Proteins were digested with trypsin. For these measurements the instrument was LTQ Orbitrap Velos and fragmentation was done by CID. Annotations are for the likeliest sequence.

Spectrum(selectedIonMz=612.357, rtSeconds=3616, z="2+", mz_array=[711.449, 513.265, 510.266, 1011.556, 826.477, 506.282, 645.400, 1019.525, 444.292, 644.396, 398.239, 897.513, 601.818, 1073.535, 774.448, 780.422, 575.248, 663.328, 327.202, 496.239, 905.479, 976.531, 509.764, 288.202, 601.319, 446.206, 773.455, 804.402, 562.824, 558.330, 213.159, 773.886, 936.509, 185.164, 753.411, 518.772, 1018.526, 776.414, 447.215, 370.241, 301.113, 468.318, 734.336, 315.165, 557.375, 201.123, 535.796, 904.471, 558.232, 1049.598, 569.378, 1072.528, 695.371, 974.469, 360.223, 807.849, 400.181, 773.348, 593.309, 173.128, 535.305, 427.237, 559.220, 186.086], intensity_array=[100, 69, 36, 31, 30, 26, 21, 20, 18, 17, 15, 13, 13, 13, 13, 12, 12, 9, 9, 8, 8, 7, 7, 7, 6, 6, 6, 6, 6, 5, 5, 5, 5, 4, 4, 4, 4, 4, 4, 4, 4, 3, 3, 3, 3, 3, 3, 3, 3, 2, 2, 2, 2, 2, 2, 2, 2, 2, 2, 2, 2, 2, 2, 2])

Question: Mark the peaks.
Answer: 288.202 = y2 +IR | 444.292 = y4 +GV | 557.375 = y5 +I | 711.449 = y7 +PG | 826.477 = y8 +D | 897.513 = y9 +A | 1011.556 = y10 +N | 506.282 = y10^2+ | 562.824 = y11^2+ +L | 213.159 = b2 +VL | 327.202 = b3 +N | 398.239 = b4 +A | 513.265 = b5 +D | 780.422 = b8 +PGI | 936.509 = b10 +GV | 1049.598 = b11 +I | 370.241 = y3-17 | 496.239 = b5-17 | 185.164 = a2 | 186.086 = internal-NA | 301.113 = internal-NAD

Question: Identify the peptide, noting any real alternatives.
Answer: {"VLNADPGIGVIR": 0.99}